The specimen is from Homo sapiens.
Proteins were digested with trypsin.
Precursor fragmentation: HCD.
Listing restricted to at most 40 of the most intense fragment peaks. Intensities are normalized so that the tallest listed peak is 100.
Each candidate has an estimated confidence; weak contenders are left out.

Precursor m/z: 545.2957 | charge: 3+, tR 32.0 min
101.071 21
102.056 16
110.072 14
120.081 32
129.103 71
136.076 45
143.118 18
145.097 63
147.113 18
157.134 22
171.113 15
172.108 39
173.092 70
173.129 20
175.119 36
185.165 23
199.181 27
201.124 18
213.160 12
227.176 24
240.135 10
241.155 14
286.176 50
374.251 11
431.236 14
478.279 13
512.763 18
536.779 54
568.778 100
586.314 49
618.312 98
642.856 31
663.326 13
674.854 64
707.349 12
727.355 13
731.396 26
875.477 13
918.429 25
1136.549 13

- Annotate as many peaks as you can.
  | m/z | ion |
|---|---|
| 175.119 | y1 |
| 431.236 | y3 |
| 875.477 | y7 |
| 1136.549 | y10 |
| 568.778 | y10(2+) |
| 618.312 | y11(2+) |
| 674.854 | y12(2+) |
| 731.396 | y13(2+) |
| 173.092 | b2 |
| 286.176 | b3 |
| 536.779 | y10-64(2+) |
| 586.314 | y11-64(2+) |
| 642.856 | y12-64(2+) |
| 145.097 | a2 |
| 185.165 | internal LV-28 |
| 199.181 | internal IL-28 |
| 213.160 | internal LV |
| 227.176 | internal IL |
| 101.071 | imm. Q |

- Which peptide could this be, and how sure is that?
  1) TAILVGGM[Oxidation]STQKQQR (confident, 99%)

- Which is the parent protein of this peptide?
  ATP-dependent RNA helicase DDX24 (DDX24, Q9GZR7), residues 418 to 432.

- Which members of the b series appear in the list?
  b2 and b3.